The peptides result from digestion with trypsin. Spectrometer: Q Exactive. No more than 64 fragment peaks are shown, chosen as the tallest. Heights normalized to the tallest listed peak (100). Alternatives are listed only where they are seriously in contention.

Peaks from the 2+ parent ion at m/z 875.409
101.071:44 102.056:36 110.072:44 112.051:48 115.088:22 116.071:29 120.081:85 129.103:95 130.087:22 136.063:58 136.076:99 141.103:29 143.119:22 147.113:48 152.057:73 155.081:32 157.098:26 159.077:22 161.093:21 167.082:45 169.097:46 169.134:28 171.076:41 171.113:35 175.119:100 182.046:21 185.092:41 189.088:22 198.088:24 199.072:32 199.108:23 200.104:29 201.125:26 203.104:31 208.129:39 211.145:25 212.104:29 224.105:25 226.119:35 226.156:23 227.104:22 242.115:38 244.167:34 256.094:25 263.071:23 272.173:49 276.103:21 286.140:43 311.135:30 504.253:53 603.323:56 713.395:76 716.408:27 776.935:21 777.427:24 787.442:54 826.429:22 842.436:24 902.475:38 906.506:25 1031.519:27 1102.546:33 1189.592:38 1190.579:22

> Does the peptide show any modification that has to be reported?
Yes. To report: oxidation on M4.

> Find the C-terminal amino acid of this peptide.
R, arginine.

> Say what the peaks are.
y1 +R = 175.119, y4 +NNT = 504.253, y5 +V = 603.323, y6 +I = 716.408, y7 +A = 787.442, y8 +D = 902.475, y9 +E = 1031.519, y10 +A = 1102.546, y11 +S = 1189.592, b2 +GL = 171.113, b3 +D = 286.140, a2 = 143.119, imm. Q = 101.071, imm. E = 102.056

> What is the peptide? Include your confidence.
GLDM(+15.99)QSAEDAIVNNTR [secure, 99%]